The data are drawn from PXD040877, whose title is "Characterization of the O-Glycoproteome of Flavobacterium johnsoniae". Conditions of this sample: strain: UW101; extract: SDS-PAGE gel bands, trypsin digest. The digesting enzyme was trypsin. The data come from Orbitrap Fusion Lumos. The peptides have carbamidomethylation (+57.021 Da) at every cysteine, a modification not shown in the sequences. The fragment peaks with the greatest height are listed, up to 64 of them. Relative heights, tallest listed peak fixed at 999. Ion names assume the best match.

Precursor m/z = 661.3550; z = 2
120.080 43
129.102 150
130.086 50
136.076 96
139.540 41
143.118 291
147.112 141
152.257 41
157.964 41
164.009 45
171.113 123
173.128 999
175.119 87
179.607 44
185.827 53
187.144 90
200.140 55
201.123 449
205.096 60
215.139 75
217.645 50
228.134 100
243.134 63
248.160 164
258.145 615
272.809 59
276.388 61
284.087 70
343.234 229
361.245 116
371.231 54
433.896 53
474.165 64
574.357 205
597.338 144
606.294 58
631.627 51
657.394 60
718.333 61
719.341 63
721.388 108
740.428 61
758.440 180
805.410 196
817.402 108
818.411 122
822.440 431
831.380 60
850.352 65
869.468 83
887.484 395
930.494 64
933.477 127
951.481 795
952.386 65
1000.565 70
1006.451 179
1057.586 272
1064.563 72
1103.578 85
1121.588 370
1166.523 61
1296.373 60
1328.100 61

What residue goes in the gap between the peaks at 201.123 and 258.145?
Here the gap is 57.022, a match for glycine (G) with its residue mass of 57.021.

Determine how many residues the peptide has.
Residue count: 13.

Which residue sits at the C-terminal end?
K, that is, lysine.

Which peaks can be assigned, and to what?
y1 147.112 | y2 248.160 | y3 361.245 | y6 574.357 | y7 721.388 | y8 822.440 | y9 951.481 | y10 1064.563 | y11 1121.588 | b2 201.123 | b3 258.145 | b4 371.231 | y1-18 129.102 | y1-17 130.086 | y3-18 343.234 | y7-64 657.394 | y8-64 758.440 | y8-17 805.410 | y9-64 887.484 | y9-18 933.477 | y10-64 1000.565 | y11-64 1057.586 | y11-18 1103.578 | a2 173.128 | internal LG-28 143.118 | internal LG 171.113 | internal LT-28 187.144 | internal LT 215.139 | internal IE 243.134

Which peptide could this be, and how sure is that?
SLGIETM(ox)GGVLTK
Probability: 0.99

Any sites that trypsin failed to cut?
None.

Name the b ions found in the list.
b2, b3 and b4.